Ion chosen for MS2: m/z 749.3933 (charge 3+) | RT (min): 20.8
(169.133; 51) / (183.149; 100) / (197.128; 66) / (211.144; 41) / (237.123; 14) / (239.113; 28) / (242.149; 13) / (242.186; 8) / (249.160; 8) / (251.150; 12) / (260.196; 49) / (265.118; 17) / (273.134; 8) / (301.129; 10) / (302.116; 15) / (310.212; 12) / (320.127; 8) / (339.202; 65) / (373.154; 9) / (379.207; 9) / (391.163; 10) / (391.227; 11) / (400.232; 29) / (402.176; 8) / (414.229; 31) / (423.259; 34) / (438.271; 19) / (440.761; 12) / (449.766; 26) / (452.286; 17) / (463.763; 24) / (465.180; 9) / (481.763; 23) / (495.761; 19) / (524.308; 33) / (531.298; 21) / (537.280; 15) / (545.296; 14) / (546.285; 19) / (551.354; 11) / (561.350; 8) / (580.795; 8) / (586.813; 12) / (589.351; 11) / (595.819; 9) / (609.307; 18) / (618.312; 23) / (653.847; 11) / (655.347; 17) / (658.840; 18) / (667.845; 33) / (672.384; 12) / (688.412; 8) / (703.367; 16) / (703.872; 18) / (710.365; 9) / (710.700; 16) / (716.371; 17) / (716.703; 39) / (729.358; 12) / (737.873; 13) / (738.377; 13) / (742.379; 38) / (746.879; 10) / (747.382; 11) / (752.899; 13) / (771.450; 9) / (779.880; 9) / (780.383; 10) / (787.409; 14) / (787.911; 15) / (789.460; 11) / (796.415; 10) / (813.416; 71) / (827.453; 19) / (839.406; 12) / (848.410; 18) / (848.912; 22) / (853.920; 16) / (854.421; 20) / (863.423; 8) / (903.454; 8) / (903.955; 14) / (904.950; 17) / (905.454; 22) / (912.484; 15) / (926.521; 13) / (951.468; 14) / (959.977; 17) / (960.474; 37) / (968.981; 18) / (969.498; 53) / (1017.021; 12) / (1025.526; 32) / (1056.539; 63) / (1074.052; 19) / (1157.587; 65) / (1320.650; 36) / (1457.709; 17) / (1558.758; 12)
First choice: VPIQLHTHYTSGVASMTYLK - 0.99
PTMs: none
Explained intensity: 75%
Assigned peaks:
183.149 int PI-CO
813.416 y7
197.128 b2
1157.587 y11
339.202 int PIQ
1056.539 y10
969.498 y9
169.133 a2
260.196 y2
211.144 int PI
716.703 y19 3+ M+1
742.379 y6
960.474 y17-NH3 2+
1320.650 y12
423.259 y3
667.845 b12 2+
524.308 y4
1025.526 y18 2+
239.113 int HT
463.763 b8 2+
848.912 y15 2+ M+1
905.454 y16 2+ M+1
438.271 b4
1074.052 y19 2+
848.410 y15 2+
658.840 b12-H2O 2+
968.981 y17 2+
452.286 int PIQL
1457.709 y13
959.977 y17-H2O 2+
904.950 y16 2+
655.347 y5
265.118 int YT
716.371 y19 3+
787.911 b15-H2O 2+ M+1
302.116 int SMT-H2O
912.484 y8
237.123 int YT-CO
787.409 b15-H2O 2+
903.955 b17-H2O 2+ M+1
545.296 b9 2+
752.899 b14 2+
242.149 int IQ
926.521 b8
586.813 b10-H2O 2+
310.212 b3
251.150 int LH
729.358 y13 2+
1558.758 y14
839.406 y15-H2O 2+
551.354 b5
789.460 b7
796.415 b15 2+
391.163 int ASMT
780.383 y14 2+ M+1
301.129 int HY
379.207 int QLH
779.880 y14 2+
771.450 b7-H2O
595.819 b10 2+
242.186 y2-H2O
402.176 int THY
320.127 int SMT
688.412 b6
903.454 b17-H2O 2+
273.134 int HY-CO

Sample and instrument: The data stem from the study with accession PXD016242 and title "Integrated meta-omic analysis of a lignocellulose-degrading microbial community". Conditions of this sample: organism: SEM1b microbial consortium (Ruminiclostridium thermocellum, Coprothermobacter proteolyticus, Methanothermobacter thermautotrophicus and others); material: cells from culture; medium: spruce cellulose medium; time: 13 h. Proteolytic enzyme: trypsin. Fragmentation by HCD; spectra measured on Q Exactive.